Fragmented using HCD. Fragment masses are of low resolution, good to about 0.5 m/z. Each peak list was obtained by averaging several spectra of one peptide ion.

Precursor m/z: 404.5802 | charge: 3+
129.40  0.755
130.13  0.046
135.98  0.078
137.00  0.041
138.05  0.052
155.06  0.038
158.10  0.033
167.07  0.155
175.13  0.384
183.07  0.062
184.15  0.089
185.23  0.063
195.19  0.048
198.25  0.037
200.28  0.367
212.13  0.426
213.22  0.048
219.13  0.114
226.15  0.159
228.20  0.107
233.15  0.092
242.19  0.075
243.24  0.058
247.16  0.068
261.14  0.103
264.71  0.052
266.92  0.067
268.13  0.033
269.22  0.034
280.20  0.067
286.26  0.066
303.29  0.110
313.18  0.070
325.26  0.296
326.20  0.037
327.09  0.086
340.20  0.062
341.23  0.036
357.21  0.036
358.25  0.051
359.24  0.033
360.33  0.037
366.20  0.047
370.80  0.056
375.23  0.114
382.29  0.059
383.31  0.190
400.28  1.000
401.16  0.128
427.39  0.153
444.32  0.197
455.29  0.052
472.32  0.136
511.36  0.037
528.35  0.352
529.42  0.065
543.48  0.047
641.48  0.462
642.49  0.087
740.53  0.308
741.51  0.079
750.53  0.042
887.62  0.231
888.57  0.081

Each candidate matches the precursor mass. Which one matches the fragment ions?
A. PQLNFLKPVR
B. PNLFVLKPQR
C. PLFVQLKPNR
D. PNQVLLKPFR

It's B: PNLFVLKPQR.

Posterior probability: 99%
What each peak is:
175.13,y1
303.29,y2
400.28,y3
528.35,y4
264.71,y4²⁺
641.48,y5
740.53,y6
370.80,y6²⁺
887.62,y7
212.13,b2
325.26,b3
472.32,b4
382.29,y3-H2O
383.31,y3-NH3
511.36,y4-NH3
195.19,b2-NH3
184.15,a2
444.32,y7²⁺ or a4
401.16,y3+i
529.42,y4+i
642.49,y5+i
741.51,y6+i
888.57,y7+i